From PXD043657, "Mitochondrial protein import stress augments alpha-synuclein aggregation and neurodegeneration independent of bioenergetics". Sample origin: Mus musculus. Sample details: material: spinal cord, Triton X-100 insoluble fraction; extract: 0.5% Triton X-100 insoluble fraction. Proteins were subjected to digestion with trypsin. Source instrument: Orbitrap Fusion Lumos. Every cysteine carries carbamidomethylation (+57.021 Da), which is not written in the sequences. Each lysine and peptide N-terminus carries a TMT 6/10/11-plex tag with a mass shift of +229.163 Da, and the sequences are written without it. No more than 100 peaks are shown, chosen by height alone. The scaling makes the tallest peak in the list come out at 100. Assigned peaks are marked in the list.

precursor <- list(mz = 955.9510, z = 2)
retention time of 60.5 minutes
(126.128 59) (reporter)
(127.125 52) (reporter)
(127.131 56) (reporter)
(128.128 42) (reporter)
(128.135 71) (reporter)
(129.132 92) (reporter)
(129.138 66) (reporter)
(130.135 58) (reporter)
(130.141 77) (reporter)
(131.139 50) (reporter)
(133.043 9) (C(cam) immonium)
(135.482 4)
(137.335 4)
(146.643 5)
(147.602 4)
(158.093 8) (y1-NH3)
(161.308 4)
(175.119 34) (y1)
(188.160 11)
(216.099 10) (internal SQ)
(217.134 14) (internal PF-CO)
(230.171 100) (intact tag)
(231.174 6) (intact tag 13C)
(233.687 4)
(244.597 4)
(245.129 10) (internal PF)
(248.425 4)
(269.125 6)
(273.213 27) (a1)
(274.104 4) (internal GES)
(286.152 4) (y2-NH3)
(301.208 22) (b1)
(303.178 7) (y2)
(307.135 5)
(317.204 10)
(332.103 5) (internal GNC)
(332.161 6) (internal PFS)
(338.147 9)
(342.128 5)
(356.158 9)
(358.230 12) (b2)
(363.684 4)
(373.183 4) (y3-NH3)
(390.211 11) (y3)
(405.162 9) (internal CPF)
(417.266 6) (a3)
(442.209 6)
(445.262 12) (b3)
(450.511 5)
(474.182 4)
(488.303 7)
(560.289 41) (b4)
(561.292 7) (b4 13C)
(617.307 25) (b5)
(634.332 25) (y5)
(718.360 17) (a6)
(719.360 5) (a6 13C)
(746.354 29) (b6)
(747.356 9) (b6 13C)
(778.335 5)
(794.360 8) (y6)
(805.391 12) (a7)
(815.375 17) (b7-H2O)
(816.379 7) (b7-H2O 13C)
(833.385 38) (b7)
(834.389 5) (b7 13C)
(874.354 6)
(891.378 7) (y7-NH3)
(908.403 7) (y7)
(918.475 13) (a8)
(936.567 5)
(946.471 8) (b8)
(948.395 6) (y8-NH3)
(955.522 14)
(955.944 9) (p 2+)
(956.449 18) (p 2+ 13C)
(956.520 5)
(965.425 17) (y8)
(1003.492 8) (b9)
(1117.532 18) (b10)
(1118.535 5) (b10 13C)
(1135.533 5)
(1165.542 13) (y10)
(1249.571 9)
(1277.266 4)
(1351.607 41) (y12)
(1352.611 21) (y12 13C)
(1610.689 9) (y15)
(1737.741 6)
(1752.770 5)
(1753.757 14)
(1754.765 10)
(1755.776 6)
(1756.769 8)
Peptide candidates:
- AGSDGESIGNCPFSQR - 0.99
PTMs: only the fixed ones; Chemical formula: C75[13C]4H124N23[15N]O29S; Mass error: +4.4 ppm; Share of listed intensity explained: 86%; Backbone bonds with an ion: 14 of 15; Species: Mus musculus; Precursor neutral mass: 1909.887 Da